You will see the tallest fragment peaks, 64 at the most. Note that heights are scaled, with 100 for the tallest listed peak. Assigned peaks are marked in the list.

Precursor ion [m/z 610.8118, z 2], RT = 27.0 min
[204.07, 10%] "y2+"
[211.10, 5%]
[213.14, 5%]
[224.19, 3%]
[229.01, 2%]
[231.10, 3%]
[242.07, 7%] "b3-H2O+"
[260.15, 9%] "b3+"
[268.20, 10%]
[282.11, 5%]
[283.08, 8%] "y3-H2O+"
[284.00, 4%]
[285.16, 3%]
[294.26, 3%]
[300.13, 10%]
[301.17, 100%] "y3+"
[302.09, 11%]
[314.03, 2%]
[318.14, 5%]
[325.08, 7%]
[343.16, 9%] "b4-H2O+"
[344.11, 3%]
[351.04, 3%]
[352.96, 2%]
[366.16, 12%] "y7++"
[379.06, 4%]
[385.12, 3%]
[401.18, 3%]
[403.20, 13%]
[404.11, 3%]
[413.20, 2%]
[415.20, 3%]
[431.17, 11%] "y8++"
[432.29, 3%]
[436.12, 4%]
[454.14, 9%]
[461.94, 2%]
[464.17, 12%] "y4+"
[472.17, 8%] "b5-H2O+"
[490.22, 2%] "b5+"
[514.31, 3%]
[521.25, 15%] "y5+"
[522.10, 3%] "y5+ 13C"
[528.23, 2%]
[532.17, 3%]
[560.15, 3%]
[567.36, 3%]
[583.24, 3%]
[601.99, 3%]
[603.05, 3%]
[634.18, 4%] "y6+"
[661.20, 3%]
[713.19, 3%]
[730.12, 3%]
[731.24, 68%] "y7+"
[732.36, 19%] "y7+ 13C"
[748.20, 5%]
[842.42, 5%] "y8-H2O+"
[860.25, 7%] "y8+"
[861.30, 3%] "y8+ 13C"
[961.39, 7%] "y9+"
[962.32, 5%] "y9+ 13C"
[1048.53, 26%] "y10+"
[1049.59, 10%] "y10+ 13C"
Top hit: TASTEPLGYPGK - 0.99
Modified residues: none | Elemental formula: C54H85N13O19 | Calculated mass: 1219.6085 Da | Error: +0.5 ppm | Intensity explained: 68% | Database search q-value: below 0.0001 | Protein: Probable anti-sigma-M factor YhdL (yhdL, O07581) | Location: 255-266 | Protein's organism: Bacillus subtilis | Precursor neutral mass: 1219.609 Da | Order not fixed by the main ion series: T1-A2, G11-K12

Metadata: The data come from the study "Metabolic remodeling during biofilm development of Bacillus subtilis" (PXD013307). The origin of the sample is Bacillus subtilis subsp. subtilis NCIB 3610 = ATCC 6051 = DSM 10. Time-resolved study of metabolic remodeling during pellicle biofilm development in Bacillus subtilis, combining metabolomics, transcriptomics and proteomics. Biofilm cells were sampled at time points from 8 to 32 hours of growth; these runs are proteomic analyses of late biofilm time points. Conditions of this sample: strain: NCIB 3610; material: pellicle biofilm cells; time: 32 h. The digestion used trypsin. Fragmentation was done with HCD. The fragment scans are low resolution (about ±0.5 m/z).